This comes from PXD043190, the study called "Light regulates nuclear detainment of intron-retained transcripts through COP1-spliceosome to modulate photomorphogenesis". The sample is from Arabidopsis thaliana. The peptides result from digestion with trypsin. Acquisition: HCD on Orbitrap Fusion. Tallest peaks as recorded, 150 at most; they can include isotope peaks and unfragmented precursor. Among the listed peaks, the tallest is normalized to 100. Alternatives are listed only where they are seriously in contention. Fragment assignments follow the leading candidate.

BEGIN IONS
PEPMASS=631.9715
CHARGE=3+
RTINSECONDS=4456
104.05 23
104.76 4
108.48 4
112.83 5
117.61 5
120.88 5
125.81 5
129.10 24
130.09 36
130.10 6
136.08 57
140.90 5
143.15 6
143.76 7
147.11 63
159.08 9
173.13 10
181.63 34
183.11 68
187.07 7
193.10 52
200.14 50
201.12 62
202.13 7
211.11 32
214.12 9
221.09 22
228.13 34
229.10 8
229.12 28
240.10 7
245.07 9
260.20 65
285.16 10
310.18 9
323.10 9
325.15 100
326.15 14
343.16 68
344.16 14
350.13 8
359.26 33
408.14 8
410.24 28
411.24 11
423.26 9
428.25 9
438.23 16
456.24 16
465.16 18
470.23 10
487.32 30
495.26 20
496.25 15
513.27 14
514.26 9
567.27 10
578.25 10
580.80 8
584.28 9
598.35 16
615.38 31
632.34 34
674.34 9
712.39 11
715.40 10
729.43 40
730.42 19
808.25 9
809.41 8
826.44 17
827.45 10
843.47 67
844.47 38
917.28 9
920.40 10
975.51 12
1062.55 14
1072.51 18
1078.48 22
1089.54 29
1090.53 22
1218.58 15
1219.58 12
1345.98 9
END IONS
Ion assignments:
ion	m/z
y1 +K	147.11
y2 +L	260.20
y3 +V	359.26
y4 +Q	487.32
y5 +Q	615.38
y6 +N	729.43
y7 +N	843.47
y9 +DM	1089.54
y10 +E	1218.58
b2 +EV	229.12
b3 +N	343.16
b4 +I	456.24
b5 +G	513.27
b8 +YED	920.40
y1-H2O	129.10
y1-NH3	130.09
y5-NH3	598.35
y6-NH3	712.39
y7-NH3	826.44
y9-NH3	1072.51
b2-H2O	211.11
b3-H2O	325.15
b4-H2O	438.23
b5-H2O	495.26
b5-NH3	496.25
a2	201.12
a4	428.25
GY-CO internal	193.10
NI-CO internal	200.14
VN internal	214.12
GY internal	221.09
NI internal	228.13
ED internal	245.07
NIG internal	285.16
GYE internal	350.13
YED internal	408.14
GYED internal	465.16
NQQV internal	470.23
immonium M	104.05
immonium Y	136.08
a2 M+1	202.13
b3-H2O M+1	326.15
b3 M+1	344.16
y6 M+1	730.42
y7 M+1	844.47
y10 M+1	1219.58
Putative IDs: {"EVNIGYEDMNNQQVLK": "99%"}
Modifications: none; Calculated mass: 1892.8938 Da; Precursor error: -0.6 ppm; Share of listed intensity explained: 73%; Bond coverage: 14 of 15; Neutral mass: 1892.893 Da; Termini: one end was not made by the enzyme; Residues the ladder does not order: E1-V2